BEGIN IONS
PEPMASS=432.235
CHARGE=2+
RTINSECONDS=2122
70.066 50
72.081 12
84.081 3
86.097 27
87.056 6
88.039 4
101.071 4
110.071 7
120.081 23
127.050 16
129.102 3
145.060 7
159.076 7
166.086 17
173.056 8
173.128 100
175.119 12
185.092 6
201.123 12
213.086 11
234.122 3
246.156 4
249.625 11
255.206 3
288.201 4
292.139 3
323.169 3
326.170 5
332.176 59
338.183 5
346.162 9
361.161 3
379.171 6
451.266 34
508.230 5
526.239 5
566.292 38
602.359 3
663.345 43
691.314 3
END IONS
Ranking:
- SIPDLYR (prob. 99%)
PTMs: none
Chemical formula: C39H62N10O12
Theoretical neutral mass: 862.4549 Da
Share of listed intensity explained: 70%
Bond coverage: 5 of 6
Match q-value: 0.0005
Taxon: Sordaria macrospora
Order not fixed by the main ion series: S1-I2
Peak assignments: 70.066 -> imm(P); 86.097 -> imm(L/I); 88.039 -> imm(D); 173.128 -> a2; 175.119 -> y1; 185.092 -> internal-PD-CO; 201.123 -> b2; 213.086 -> internal-PD; 323.169 -> y5-H2O++; 326.170 -> internal-IPD; 332.176 -> y5++; 338.183 -> y2; 451.266 -> y3; 566.292 -> y4; 663.345 -> y5

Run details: Source organism: Sordaria macrospora. Digest: trypsin.